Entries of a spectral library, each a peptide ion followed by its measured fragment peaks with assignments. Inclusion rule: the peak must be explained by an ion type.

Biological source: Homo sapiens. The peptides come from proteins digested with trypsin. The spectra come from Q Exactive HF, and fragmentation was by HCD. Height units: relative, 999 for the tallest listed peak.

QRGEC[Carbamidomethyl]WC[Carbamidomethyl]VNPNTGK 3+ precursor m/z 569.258
BEGIN PEAKS
129.103=194 "y(1)-H2O"
133.043=334 "Imm-C(cam)"
159.092=796 "Imm-W"
212.104=151 "int. NP"
305.183=231 "y(3)"
313.152=124 "int. PNT"
409.175=107 "b(6)(2+)"
419.228=128 "y(4)"
471.233=285 "b(4)"
489.192=101 "b(7)(2+)"
498.274=112 "y(5)-H2O"
499.250=118 "y(5)-NH3"
516.279=999 "y(5)"
630.322=528 "y(6)"
729.390=489 "y(7)"
789.348=217 "y(13)(2+)"
817.343=320 "b(6)"
889.425=269 "y(8)"
977.371=120 "b(7)"
END PEAKS
Probability correct: 99%

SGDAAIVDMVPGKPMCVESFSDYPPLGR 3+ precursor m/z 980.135
BEGIN PEAKS
186.124=210 "int. GK"
232.141=115 "y(2)"
260.088=273 "b(3)"
283.177=999 "int. PGK"
313.116=109 "b(4)-H2O"
328.188=104 "int. IVD"
331.126=196 "b(4)"
346.145=167 "int. VDM"
384.152=389 "b(5)-H2O"
402.163=741 "b(5)"
442.278=98 "y(4)"
497.238=111 "b(6)-H2O"
515.250=300 "b(6)"
539.331=779 "y(5)"
614.306=142 "b(7)"
702.395=719 "y(6)"
817.427=179 "y(7)"
842.383=186 "b(9)-H2O"
860.371=168 "b(9)"
904.448=276 "y(8)"
990.476=670 "y(18)(2+)"
1051.527=132 "y(9)"
1138.559=208 "y(10)"
1163.036=110 "y(21)(2+)"
1212.570=145 "y(22)(2+)"
1267.594=154 "y(11)"
1697.773=681 "y(15)"
1979.915=121 "y(18)"
END PEAKS
Probability correct: 99%

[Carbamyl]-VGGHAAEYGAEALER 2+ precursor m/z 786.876
BEGIN PEAKS
175.120=246 "y(1)"
195.090=83 "int. GH"
209.104=118 "int. HA"
239.114=90 "b(3)-H2O"
252.110=121 "int. GGH"
323.146=135 "int. GGHA"
465.219=273 "b(5)"
488.284=190 "y(4)"
536.259=137 "b(6)"
658.819=189 "y(12)(2+)"
665.302=89 "b(7)"
715.840=185 "y(14)(2+)"
745.385=418 "y(7)"
778.362=111 "precursor-NH3(2+)"
908.450=583 "y(8)"
1037.492=517 "y(9)"
1108.530=999 "y(10)"
1179.567=810 "y(11)"
END PEAKS
Probability correct: 85%